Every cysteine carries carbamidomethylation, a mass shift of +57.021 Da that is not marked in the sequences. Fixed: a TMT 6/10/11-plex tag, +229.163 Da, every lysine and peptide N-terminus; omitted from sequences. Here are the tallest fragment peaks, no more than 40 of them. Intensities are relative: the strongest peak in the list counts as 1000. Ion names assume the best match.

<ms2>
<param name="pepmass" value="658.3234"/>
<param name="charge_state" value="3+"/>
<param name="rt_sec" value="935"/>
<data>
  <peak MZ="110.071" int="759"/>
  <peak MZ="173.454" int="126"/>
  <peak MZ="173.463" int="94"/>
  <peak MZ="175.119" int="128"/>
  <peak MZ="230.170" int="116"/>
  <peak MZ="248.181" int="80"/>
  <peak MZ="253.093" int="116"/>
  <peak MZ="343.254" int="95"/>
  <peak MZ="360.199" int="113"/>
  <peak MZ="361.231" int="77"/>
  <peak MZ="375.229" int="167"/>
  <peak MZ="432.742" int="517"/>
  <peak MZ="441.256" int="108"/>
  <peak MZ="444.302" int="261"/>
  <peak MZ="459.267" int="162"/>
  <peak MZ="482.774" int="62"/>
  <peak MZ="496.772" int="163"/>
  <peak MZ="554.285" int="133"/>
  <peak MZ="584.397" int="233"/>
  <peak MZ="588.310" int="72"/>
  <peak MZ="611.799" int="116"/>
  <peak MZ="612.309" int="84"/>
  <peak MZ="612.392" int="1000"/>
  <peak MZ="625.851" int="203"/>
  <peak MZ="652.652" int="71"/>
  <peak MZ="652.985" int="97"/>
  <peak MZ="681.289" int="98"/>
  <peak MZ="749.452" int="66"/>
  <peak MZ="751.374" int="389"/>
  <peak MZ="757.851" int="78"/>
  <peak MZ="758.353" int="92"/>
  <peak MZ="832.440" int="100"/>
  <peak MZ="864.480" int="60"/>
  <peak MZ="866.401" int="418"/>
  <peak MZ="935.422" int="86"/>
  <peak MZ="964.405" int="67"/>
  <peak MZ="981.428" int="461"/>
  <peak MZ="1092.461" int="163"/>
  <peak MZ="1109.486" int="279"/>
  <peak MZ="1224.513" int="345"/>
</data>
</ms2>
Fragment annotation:
- y1, 175.119
- y3, 360.199
- y4, 459.267
- y5, 588.310
- y6, 751.374
- y7, 866.401
- y8, 981.428
- y9, 1109.486
- y10, 1224.513
- y11++, 681.289
- b1, 343.254
- b2, 444.302
- b4, 612.392
- b5, 749.452
- b5++, 375.229
- b6, 864.480
- b6++, 432.742
- b7++, 496.772
- b8++, 554.285
- b9++, 611.799
- b11++, 757.851
- y4-H2O, 441.256
- y8-NH3, 964.405
- y9-NH3, 1092.461
- a4, 584.397
- parent-NH3+++, 652.652
- internal HD, 253.093
- imm H, 110.071
- whole tag, 230.170
- parent-NH3+++ iso1, 652.985
- b11++ iso1, 758.353
Sequences that fit:
* ITPAHDQN(deam)DYEVGQR [firm, 99%]
Chemical formula: C81[13C]4H130N23[15N]O30; Monoisotopic mass: 1971.9489 Da; Bonds covered: 12 of 14; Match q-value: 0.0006; From protein: Valine--tRNA ligase (VARS1, P26640); Species: Homo sapiens; Measured neutral mass: 1971.948 Da

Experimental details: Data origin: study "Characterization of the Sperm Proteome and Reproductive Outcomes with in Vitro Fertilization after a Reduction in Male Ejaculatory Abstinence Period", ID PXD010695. Sampled organism(s): Homo sapiens. Recorded for this sample: material: sperm from semen; clinical group: normal. Proteolytic enzyme: trypsin. Instrument used: Orbitrap Fusion. Fragmentation used: HCD.